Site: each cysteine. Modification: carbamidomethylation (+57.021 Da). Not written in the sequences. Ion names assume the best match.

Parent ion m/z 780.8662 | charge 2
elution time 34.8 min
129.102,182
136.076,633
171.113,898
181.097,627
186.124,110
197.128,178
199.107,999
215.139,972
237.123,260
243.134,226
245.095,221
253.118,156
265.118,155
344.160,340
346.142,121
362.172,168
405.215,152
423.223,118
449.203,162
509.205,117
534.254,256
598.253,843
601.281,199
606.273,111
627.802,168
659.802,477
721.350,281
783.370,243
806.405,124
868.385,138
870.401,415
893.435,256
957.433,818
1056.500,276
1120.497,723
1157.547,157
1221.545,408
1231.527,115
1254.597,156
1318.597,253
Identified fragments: y2 +YA 253.118; y5 +PM(+15.99)T 598.253; y7 +GK 783.370; y8 +S 870.401; y9 +S 957.433; y10 +Y 1120.497; y11 +T 1221.545; y12 +P 1318.597; y12 2+ 659.802; b2 +EL 243.134; y5-CH4SO 534.254; y8-CH4SO 806.405; y9-CH4SO 893.435; y10-CH4SO 1056.500; y11-CH4SO 1157.547; y12-CH4SO 1254.597; y12-CH4SO 2+ 627.802; b4-H2O 423.223; a2 215.139; internal PT-CO 171.113; internal PT-H2O 181.097; internal GK 186.124; internal PT 199.107; internal TY-CO 237.123; internal PM(+15.99) 245.095; internal TY 265.118; internal PTY-H2O 344.160; internal PM(+15.99)T 346.142; internal PTY 362.172; internal PTYS 449.203; internal PM(+15.99)TY 509.205; immonium Y 136.076
Top candidate: ELPTYSSGKPM(+15.99)TYA
Match confidence: 99%
Formula: C69H105N15O24S | Calculated mass: 1559.7178 Da | Matched intensity: 90% | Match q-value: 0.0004 | Neutral mass: 1559.718 Da | Residues whose order the peaks leave open: E1-L2, G8-K9, P10-T12, Y13-A14

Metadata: Experimental condition: organism: Metallosphaera javensis and Candidatus Micrarchaeota ARM-1; material: whole cells; treatment: co-culture with symbiont ARM-1. Digested with trypsin. The mass spectrometer used was Orbitrap Exploris 480, with HCD as the fragmentation method.